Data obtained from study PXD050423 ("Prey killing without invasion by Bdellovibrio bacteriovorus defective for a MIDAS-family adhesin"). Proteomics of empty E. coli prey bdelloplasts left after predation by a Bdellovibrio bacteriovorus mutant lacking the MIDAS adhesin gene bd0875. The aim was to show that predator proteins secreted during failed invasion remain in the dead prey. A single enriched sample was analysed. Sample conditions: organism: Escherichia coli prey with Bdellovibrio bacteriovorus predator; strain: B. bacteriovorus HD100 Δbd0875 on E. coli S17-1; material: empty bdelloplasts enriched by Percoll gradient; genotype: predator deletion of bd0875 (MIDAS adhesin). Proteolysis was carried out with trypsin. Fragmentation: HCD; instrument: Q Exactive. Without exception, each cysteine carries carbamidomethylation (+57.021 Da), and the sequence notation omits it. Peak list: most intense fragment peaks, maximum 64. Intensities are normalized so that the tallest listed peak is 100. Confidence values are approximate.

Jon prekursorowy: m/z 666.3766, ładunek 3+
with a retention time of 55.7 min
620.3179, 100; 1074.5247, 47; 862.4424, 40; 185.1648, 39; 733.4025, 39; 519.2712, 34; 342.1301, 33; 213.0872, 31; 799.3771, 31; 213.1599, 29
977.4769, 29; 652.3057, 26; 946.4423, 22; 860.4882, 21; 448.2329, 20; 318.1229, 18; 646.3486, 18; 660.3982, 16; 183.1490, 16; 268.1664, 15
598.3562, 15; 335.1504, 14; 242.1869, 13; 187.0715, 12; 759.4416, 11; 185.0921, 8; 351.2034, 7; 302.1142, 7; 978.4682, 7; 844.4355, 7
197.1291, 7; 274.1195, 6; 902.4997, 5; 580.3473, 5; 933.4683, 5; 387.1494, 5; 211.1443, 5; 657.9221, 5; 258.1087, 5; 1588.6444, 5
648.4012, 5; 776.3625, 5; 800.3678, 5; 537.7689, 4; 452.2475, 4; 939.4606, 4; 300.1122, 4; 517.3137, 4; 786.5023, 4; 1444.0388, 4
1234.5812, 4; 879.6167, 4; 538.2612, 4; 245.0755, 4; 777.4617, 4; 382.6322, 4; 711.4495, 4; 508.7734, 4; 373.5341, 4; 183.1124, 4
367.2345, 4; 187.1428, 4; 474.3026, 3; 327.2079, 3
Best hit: LVLKPLGTTPDEITAICR
Certainty: secure
Not ruled out: none close
Mods: only the fixed ones | Precursor error: +2.6 ppm | Observed mass: 1996.108 Da | Residues whose order the peaks leave open: L1-V2, L3-T9, C17-R18
Labelled peaks: 183.1490 is PL-CO internal, 185.0921 is PD-CO internal, 185.1648 is a2, 211.1443 is PL internal, 213.0872 is PD internal, 213.1599 is b2, 242.1869 is LK internal, 245.0755 is DE internal, 268.1664 is PLG internal, 274.1195 is IC internal, 318.1229 is y2-NH3, 335.1504 is y2, 342.1301 is PDE internal, 448.2329 is y3, 519.2712 is y4, 537.7689 is y9 2+, 620.3179 is y5, 733.4025 is y6, 844.4355 is y7-H2O, 862.4424 is y7, 977.4769 is y8, 1074.5247 is y9